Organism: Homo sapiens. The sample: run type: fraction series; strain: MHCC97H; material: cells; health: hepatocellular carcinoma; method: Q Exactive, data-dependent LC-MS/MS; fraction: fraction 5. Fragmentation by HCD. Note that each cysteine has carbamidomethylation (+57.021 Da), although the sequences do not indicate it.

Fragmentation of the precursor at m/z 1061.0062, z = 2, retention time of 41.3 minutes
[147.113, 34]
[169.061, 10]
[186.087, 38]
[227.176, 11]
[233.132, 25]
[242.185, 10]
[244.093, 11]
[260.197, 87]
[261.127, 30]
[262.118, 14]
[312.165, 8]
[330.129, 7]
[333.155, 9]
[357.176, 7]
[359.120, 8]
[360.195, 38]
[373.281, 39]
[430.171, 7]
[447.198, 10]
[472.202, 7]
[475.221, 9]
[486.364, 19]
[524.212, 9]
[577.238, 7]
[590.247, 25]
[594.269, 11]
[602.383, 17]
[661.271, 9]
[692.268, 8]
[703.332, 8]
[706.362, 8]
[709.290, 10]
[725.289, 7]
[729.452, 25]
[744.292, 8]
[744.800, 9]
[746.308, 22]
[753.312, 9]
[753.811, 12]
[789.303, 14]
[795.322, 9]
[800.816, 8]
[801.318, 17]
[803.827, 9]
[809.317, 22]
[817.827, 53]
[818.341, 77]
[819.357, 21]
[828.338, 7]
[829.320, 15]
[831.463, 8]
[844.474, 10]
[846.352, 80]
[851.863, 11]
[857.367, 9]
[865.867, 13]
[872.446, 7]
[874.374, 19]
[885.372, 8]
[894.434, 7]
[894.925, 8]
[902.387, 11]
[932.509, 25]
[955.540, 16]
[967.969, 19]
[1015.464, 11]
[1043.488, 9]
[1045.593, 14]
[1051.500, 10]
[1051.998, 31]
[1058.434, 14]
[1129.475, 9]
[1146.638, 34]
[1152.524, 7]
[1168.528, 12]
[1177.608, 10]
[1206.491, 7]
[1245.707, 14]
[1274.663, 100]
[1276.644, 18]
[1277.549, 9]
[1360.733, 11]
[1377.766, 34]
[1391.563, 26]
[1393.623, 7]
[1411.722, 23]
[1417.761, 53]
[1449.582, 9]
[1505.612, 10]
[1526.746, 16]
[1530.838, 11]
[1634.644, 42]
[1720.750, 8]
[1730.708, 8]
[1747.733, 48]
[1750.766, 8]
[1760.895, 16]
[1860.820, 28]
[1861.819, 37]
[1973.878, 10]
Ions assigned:
y1	147.113
y2	260.197
y3	373.281
y4	486.364
y6	729.452
y7	844.474
y10	1177.608
y11	1274.663
y12	1411.722
y12++	706.362
y13	1526.746
y15++	894.434
y16++	967.969
b2	186.087
b3	333.155
b4	447.198
b5	594.269
b6	709.290
b7	846.352
b9	1058.434
b10	1129.475
b12	1391.563
b13	1505.612
b13++	753.312
b14	1634.644
b14++	817.827
b15	1747.733
b15++	874.374
b16	1860.820
y2-H2O	242.185
b2-NH3	169.061
b4-NH3	430.171
b5-NH3	577.238
b6-NH3	692.268
b7-H2O	828.338
b7-NH3	829.320
b13-NH3++	744.800
b14-NH3++	809.317
b15-NH3	1730.708
b15-NH3++	865.867
parent-H2O++	1051.500
parent-NH3++	1051.998
int LI	227.176
int NE	244.093
int FN	262.118
int NEL	357.176
int DNE	359.120
int DNEL	472.202
int FNFD	524.212
b13++ iso1	753.811
b16 iso1	1861.819
Possible sequences:
1. GQFNFDHPDAFDNELILK selected as M+1 (90%)
Modified residues: none
Molecular formula: C97H138N24O30
Calculated monoisotopic mass: 2119.0011 Da
Bond coverage: 16 of 17
Protein: Uridine-cytidine kinase 2 (UCK2, Q9BZX2)
Organism: Homo sapiens
Precursor neutral mass: 2119.998 Da (M+1 peak)
Order not fixed by the main ion series: G1-Q2